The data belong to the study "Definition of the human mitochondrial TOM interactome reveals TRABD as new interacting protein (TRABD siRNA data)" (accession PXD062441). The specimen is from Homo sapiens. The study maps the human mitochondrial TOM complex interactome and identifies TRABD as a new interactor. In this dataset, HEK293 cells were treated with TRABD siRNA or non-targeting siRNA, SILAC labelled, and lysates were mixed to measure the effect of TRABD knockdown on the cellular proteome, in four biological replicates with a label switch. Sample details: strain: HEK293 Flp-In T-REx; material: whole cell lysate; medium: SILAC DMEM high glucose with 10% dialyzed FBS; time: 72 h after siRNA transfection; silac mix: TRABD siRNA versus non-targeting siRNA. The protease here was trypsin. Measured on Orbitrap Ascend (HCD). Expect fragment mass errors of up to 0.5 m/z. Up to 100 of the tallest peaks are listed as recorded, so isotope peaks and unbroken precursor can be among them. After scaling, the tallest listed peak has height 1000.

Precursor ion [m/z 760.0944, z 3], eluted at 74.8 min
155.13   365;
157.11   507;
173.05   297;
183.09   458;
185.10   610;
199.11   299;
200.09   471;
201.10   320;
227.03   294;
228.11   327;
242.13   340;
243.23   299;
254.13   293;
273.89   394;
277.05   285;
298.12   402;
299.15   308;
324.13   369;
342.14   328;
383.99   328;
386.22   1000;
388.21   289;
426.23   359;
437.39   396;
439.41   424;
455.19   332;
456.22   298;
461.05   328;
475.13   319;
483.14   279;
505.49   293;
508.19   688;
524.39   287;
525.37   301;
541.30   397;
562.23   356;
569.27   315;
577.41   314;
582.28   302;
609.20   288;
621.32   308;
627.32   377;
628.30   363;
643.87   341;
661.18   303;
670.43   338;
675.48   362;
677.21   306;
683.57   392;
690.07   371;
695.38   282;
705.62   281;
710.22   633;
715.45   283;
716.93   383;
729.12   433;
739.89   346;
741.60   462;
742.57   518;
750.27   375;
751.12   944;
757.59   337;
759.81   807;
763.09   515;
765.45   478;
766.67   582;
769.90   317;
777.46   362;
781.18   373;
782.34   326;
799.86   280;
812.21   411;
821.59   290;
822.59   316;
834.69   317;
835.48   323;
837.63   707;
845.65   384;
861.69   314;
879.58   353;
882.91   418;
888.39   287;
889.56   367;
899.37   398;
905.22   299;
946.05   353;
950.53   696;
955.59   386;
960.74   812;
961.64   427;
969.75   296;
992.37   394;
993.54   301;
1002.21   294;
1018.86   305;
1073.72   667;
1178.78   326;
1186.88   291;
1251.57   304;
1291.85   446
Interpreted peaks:
y8+	960.74
y9+	1073.72
b2+	185.10
y6+	742.57
a2+	157.11
y8+ isotope	961.64
y15++ or b16++	882.91
y13++	812.21
y7+	889.56
y1+	155.13
y11++	675.48
b3-H2O+	254.13
y10+	1186.88
b13++	695.38
Possible peptides:
* ALSELAALC(cam)YLIAFQVPR(+10)PK(+8) (strong, 90%)
Modified residues: carbamidomethylation on C9, a heavy SILAC label on R18 and a heavy SILAC label on K20; Formula: C93[13C]12H170N20[15N]6O27S; Matched intensity: 16%; Precursor neutral mass: 2277.261 Da